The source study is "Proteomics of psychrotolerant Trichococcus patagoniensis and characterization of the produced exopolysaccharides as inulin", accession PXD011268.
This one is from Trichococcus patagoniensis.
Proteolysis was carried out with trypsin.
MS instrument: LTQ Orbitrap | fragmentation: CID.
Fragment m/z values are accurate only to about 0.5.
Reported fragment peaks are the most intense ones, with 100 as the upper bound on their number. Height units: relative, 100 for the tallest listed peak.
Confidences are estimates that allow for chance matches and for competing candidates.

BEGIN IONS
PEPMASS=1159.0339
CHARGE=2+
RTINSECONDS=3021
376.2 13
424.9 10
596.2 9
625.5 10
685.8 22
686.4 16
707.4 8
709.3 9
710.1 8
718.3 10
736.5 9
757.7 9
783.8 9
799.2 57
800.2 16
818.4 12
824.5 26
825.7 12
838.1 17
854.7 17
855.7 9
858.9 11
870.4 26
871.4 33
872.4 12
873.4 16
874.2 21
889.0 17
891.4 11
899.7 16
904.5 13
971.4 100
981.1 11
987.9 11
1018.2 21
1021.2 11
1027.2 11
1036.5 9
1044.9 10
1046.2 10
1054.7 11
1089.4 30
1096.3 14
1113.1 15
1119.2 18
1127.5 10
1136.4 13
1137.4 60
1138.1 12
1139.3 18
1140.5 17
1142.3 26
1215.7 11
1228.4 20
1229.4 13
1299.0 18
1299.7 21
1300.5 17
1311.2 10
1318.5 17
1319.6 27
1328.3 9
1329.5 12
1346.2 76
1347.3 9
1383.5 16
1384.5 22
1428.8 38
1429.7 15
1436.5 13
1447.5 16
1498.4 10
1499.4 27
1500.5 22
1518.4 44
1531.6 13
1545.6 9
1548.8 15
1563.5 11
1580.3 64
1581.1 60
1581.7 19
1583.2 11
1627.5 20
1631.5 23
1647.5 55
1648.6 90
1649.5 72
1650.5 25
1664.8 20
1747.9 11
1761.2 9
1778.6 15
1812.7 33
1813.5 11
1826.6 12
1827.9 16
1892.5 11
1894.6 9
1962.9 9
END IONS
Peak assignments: [(376.2, "b3"), (424.9, "y3"), (799.2, "y6"), (818.4, "b7"), (870.4, "y7"), (871.4, "b8-H2O"), (872.4, "b8-H2O iso1"), (971.4, "y8 or y17++"), (1018.2, "b9"), (1089.4, "b10"), (1139.3, "y9-H2O"), (1142.3, "b11-H2O"), (1228.4, "y10"), (1229.4, "y10 iso1"), (1328.3, "b12-H2O"), (1346.2, "b12"), (1347.3, "b12 iso1"), (1428.8, "y12"), (1429.7, "y12 iso1"), (1447.5, "b13"), (1499.4, "y13"), (1518.4, "b14"), (1627.5, "y14"), (1631.5, "b15"), (1778.6, "b16"), (1812.7, "y16"), (1813.5, "y16 iso1"), (1892.5, "b17")]
Possible identities:
  M(+15.99)VEEGQQAEAAWTALFNDYK [99%]
Modified residues: oxidation on M1 | Backbone bonds with an ion: 13 of 19 | From protein: Transketolase (C8U37_12017, A0A2T5ID67) | Taxon: Trichococcus patagoniensis | Observed mass: 2316.053 Da